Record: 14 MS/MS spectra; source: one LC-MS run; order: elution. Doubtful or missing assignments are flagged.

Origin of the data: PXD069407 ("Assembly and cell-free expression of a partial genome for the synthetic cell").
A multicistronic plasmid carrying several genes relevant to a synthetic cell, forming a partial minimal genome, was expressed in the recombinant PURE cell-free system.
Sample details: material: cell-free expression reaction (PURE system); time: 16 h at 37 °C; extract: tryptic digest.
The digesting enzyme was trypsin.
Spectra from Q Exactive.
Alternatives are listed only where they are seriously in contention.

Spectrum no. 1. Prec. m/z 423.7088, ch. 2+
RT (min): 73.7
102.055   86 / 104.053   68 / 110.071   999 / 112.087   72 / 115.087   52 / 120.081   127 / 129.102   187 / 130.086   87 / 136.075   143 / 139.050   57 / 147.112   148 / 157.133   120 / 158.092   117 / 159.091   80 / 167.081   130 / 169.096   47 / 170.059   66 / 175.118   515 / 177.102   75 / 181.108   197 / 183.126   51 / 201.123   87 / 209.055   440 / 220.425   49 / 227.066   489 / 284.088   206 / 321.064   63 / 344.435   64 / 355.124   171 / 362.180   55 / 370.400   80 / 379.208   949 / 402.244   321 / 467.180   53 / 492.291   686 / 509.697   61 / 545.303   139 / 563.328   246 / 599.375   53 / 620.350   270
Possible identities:
- EN[-17.0265]GALGFR, probability 0.75
Ions assigned: 175.118: y1; 379.208: y3; 492.291: y4; 563.328: y5; 620.350: y6; 227.066: b2; 284.088: b3; 355.124: b4; 158.092: y1-NH3; 362.180: y3-NH3; 209.055: b2-H2O; 102.055: a1; 112.087: imm R-NH3; 120.081: imm F

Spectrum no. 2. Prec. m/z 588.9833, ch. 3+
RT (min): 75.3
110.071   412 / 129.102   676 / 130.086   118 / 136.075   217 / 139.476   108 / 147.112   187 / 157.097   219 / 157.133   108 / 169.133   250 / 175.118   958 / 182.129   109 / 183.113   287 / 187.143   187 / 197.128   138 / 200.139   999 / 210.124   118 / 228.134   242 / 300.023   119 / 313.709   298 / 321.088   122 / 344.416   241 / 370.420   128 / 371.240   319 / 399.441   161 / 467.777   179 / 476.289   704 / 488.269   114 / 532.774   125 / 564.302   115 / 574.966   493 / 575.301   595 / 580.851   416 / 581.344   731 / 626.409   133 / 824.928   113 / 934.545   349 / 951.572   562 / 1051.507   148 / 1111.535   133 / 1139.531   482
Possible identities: unknown

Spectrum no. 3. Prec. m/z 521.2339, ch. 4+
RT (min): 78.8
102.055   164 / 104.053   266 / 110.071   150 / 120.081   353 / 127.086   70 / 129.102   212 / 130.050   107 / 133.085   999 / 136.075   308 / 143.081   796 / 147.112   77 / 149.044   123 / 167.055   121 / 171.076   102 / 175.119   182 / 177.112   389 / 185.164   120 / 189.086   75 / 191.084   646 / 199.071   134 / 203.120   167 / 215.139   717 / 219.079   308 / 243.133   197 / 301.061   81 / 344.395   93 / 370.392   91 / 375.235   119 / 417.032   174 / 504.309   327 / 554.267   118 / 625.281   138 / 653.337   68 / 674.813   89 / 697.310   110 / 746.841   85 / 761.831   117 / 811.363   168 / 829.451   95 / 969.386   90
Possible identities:
- IESMVANRPDWC[+305.0682]ISR, probability 0.40
Ions assigned: 175.119: y1; 375.235: y3; 969.386: y5; 761.831: y10 2+; 811.363: y11 2+; 243.133: b2; 215.139: a2; 102.055: imm E; 104.053: imm M

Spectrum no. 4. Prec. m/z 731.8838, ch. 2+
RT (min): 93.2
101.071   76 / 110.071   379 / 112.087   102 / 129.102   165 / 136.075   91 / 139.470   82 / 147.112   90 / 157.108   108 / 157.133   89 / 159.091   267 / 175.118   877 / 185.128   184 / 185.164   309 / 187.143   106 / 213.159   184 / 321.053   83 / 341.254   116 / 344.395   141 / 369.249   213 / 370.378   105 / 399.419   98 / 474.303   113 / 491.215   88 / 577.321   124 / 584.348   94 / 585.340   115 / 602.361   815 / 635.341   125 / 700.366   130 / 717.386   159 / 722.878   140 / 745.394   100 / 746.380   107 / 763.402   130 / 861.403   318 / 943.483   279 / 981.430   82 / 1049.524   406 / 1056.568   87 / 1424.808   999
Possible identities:
- LVGVIPEDQSVLR with a calcium ion in place of two protons (+37.947 Da) (unlocalised), probability 0.90
Ions assigned: 175.118: y1; 474.303: y4; 602.361: y5; 717.386: y6; 981.430: y8; 491.215: y8 2+; 213.159: b2; 369.249: b4; 746.380: b7; 861.403: b8; 157.108: y1-H2O; 584.348: y5-H2O; 585.340: y5-NH3; 700.366: y6-NH3; 185.164: a2; 341.254: a4; 722.878: p-H2O 2+; 101.071: imm Q; 112.087: imm R-NH3

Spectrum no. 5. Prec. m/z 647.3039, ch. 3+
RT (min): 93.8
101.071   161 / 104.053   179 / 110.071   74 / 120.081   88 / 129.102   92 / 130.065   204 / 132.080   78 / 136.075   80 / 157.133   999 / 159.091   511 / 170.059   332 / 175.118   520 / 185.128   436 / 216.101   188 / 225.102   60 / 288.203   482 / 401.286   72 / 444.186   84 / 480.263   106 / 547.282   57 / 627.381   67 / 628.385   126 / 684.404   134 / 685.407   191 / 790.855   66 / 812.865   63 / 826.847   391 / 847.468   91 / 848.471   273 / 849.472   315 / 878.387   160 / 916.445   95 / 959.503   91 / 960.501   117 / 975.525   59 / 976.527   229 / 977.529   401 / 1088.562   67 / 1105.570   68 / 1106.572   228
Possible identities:
- AIMASDLGLNPNSAGSDIR + a potassium ion in place of a proton (+37.956 Da) (site open), probability 0.40
Ions assigned: 175.118: y1; 288.203: y2; 547.282: y5; 916.445: y9; 812.865: y16 2+; 878.387: y17 2+; 185.128: b2; 157.133: a2; 104.053: imm M

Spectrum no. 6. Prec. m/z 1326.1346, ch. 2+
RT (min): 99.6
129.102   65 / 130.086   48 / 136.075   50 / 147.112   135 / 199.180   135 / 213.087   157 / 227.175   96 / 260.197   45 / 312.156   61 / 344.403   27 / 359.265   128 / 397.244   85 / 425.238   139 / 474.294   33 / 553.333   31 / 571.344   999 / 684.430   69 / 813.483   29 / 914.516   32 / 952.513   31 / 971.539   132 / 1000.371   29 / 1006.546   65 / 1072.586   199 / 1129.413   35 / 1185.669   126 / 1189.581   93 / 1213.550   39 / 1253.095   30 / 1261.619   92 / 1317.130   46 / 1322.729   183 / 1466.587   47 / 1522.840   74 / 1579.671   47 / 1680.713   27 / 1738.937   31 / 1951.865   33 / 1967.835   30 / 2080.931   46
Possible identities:
- IIYC[+305.0682]DTDSIHLTGTEIPDVIK, probability 0.85
Explained intensity: 86%
Ions assigned: 147.112: y1; 260.197: y2; 359.265: y3; 474.294: y4; 571.344: y5; 684.430: y6; 914.516: y8; 971.539: y9; 1072.586: y10; 1185.669: y11; 1322.729: y12; 1522.840: y14; 1738.937: y16; 227.175: b2; 1129.413: b7; 1466.587: b10; 1579.671: b11; 1680.713: b12; 1967.835: b15; 2080.931: b16; 1253.095: b20 2+; 129.102: y1-H2O; 130.086: y1-NH3; 553.333: y5-H2O; 199.180: a2; 1317.130: p-H2O 2+; 213.087: internal-PD; 312.156: internal-PDV; 425.238: internal-IPDV; 136.075: imm Y

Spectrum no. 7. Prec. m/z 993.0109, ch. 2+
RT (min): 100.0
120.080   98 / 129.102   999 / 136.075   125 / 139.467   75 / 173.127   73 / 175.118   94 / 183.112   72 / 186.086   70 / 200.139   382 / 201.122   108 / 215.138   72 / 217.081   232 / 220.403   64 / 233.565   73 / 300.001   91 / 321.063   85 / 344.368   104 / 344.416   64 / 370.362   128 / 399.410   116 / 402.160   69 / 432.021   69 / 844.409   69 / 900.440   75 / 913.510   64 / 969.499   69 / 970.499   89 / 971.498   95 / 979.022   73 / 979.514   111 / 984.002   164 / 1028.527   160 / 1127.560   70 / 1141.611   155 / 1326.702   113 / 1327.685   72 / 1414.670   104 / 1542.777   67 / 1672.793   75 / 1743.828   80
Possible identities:
- ELSINDEVIKLTAFEYT, probability 0.40
Ions assigned: 844.409: y7; 1542.777: y13; 900.440: b8; 1141.611: b10; 215.138: a2; 984.002: p-H2O 2+; 120.080: imm F; 136.075: imm Y

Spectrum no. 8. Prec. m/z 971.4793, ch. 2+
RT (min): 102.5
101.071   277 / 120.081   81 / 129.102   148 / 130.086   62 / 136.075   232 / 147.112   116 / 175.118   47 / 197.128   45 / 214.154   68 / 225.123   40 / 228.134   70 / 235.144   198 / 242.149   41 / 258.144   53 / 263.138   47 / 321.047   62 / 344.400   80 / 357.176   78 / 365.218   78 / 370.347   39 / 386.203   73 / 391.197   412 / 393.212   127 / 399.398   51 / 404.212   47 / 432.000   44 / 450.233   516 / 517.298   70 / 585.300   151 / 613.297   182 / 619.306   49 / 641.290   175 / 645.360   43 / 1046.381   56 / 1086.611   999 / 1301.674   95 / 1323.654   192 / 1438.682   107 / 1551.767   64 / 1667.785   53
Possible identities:
- YVQIDPEMVTVQLEQK with a sodium ion in place of a proton (+21.982 Da) (unlocalised), probability 0.90
Ions assigned: 147.112: y1; 404.212: y3; 517.298: y4; 645.360: y5; 1301.674: y11; 1438.682: y12; 1551.767: y13; 263.138: b2; 391.197: b3; 641.290: b5; 1667.785: b14; 129.102: y1-H2O; 130.086: y1-NH3; 258.144: y2-NH3; 386.203: y3-H2O; 235.144: a2; 613.297: a5; 101.071: imm Q; 136.075: imm Y

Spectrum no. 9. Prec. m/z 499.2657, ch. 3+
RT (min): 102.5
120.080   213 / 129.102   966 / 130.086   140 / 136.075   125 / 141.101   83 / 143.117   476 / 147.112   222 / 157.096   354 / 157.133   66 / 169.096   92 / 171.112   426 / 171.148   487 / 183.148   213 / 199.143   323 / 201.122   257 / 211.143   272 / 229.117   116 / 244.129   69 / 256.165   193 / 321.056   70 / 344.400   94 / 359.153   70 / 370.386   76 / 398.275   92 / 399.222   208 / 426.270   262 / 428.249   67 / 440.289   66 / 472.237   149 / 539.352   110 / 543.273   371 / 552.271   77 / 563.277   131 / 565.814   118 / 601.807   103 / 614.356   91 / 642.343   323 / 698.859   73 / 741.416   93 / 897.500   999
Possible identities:
- VAVATIGAVLPGDFK + a calcium ion in place of two protons (+37.947 Da) (site open), probability 0.40
Ions assigned: 147.112: y1; 698.859: y14 2+; 171.112: b2; 129.102: y1-H2O; 130.086: y1-NH3; 143.117: a2; 120.080: imm F

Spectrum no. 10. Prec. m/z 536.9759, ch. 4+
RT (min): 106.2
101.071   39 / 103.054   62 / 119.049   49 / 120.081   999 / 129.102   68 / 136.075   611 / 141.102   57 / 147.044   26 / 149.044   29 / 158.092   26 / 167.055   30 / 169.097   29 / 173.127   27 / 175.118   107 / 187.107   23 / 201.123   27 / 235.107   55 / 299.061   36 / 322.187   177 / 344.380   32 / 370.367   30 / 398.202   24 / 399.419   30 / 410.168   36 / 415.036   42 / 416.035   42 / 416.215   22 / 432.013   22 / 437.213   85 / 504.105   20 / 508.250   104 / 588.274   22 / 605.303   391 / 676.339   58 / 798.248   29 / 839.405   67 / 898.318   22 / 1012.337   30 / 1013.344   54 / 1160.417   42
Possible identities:
- ISQSVDDVDFFYAPADFR with an iron(III) ion in place of three protons (+52.911 Da); the site is not settled, probability 0.90
Ions assigned: 175.118: y1; 322.187: y2; 437.213: y3; 508.250: y4; 605.303: y5; 676.339: y6; 839.405: y7; 201.123: b2; 416.215: b4; 798.248: b7; 1012.337: b9; 158.092: y1-NH3; 588.274: y5-NH3; 398.202: b4-H2O; 173.127: a2; 141.102: internal-AP-CO; 169.097: internal-AP; 187.107: internal-SV; 235.107: internal-YA; 410.168: internal-DFF; 101.071: imm Q; 120.081: imm F; 136.075: imm Y

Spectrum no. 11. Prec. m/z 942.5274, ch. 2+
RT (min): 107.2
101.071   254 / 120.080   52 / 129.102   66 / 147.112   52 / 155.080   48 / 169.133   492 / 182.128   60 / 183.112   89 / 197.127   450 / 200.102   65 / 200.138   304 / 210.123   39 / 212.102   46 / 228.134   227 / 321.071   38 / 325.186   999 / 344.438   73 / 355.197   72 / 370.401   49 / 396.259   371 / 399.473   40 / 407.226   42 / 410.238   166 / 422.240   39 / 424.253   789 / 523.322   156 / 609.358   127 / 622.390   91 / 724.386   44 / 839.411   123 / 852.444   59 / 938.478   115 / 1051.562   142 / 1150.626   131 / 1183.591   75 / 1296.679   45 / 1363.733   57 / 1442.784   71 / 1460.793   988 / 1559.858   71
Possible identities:
- PVQVPGGVVLVDDTFTIK, probability 0.99
Explained intensity: 88%
Ions assigned: 147.112: y1; 609.358: y5; 724.386: y6; 839.411: y7; 938.478: y8; 1051.562: y9; 1150.626: y10; 1363.733: y13; 1460.793: y14; 1559.858: y15; 197.127: b2; 325.186: b3; 424.253: b4; 129.102: y1-H2O; 1442.784: y14-H2O; 407.226: b4-NH3; 169.133: a2; 396.259: a4; 155.080: internal-PG; 200.138: internal-VQ-CO; 212.102: internal-PGG; 228.134: internal-VQ; 410.238: internal-PGGVV; 523.322: internal-PGGVVL; 101.071: imm Q; 120.080: imm F

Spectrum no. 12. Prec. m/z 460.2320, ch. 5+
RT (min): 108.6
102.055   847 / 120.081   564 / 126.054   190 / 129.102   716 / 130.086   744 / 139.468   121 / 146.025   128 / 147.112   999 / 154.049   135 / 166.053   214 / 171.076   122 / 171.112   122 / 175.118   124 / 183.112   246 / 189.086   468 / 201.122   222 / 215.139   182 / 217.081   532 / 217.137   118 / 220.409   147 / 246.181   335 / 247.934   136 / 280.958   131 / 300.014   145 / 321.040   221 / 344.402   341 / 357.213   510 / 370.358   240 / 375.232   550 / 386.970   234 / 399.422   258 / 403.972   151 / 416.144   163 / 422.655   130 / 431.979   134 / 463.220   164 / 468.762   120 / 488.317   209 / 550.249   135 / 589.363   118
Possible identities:
- SELEAFEVALENVRPTVEVK + a calcium ion in place of two protons (+37.947 Da) (site open), probability 0.40
Ions assigned: 147.112: y1; 246.181: y2; 217.081: b2; 129.102: y1-H2O; 130.086: y1-NH3; 357.213: y3-H2O; 189.086: a2; 102.055: imm E; 120.081: imm F

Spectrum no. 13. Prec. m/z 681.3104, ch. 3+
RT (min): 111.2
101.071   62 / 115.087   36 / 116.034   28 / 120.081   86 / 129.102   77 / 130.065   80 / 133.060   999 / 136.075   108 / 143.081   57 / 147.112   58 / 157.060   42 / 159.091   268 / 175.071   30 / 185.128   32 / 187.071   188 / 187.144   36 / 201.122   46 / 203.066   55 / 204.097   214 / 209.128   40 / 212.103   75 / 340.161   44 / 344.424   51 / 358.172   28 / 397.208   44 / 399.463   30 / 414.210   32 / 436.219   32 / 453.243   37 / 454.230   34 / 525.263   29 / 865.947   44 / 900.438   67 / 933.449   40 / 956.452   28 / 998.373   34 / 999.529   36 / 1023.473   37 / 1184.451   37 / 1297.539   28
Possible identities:
- VC[+305.0682]NYVNWIQQTIAAN, probability 0.35
Ions assigned: 133.060: y1; 204.097: y2; 998.373: b6; 1184.451: b7; 1297.539: b8; 116.034: y1-NH3; 187.071: y2-NH3; 115.087: internal-AA-CO; 143.081: internal-AA; 185.128: internal-IA; 340.161: internal-QQT-H2O; 358.172: internal-QQT; 101.071: imm Q; 136.075: imm Y; 159.091: imm W

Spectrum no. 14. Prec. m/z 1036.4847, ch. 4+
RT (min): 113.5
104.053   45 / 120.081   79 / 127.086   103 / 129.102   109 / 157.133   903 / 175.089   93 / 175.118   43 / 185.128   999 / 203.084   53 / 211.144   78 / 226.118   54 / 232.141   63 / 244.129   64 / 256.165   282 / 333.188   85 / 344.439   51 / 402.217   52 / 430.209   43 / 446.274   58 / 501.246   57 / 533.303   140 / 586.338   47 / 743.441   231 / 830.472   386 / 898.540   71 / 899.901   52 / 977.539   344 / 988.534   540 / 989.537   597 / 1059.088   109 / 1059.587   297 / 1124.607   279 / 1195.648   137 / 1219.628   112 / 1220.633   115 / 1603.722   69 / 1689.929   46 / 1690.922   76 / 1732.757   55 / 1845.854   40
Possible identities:
- ALAMGGIFGGEHSGVNDETQNVLLEC[+305.0682]AFFSPLSITGR, probability 0.40
Ions assigned: 175.118: y1; 232.141: y2; 333.188: y3; 446.274: y4; 533.303: y5; 743.441: y7; 830.472: y8; 977.539: y9; 1124.607: y10; 1195.648: y11; 1603.722: y12; 1732.757: y13; 1845.854: y14; 185.128: b2; 256.165: b3; 501.246: b6; 157.133: a2; 175.089: internal-AM-CO; 203.084: internal-AM; 211.144: internal-PL; 226.118: internal-SGV-H2O; 244.129: internal-SGV; 104.053: imm M; 120.081: imm F